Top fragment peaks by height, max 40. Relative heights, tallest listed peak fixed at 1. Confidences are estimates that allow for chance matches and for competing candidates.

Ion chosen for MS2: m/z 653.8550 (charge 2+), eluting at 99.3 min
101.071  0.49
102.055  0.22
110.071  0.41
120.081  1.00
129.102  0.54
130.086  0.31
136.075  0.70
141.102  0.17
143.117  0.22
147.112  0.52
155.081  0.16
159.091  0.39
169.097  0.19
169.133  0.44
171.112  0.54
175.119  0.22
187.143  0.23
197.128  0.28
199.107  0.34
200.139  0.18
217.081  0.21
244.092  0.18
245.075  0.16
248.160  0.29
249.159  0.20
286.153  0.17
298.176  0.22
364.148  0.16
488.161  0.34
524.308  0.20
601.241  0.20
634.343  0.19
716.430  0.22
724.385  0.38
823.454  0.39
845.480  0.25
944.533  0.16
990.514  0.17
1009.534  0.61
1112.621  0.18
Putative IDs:
* TPVWVAEYITK: 99%
Mods: none
Molecular formula: C63H95N13O17
Calculated monoisotopic mass: 1305.6969 Da
Intensity explained: 47%
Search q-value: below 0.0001
Protein match: EXOG (MEDL_36717, A0A8S3SSQ1)
Location: 72-82
Peak annotations: 136.075 [imm(Y)] | 1009.534 [y8] | 171.112 [a2] | 129.102 [y1-H2O] | 147.112 [y1] | 159.091 [imm(W)] | 823.454 [y7] | 724.385 [y6] | 199.107 [b2] | 130.086 [y1-NH3] | 248.160 [y2] | 298.176 [b3] | 102.055 [imm(E)] | 524.308 [y4] | 364.148 [int AEY]

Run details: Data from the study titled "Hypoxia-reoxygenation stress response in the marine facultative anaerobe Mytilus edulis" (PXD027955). The sample material stems from Mytilus edulis. Experimental condition: material: digestive gland mitochondria; extract: phosphoprotein enrichment; treatment: hypoxia-reoxygenation (10 min anoxia, 15 min reoxygenation). The digest was prepared with trypsin. The instrument was Q Exactive.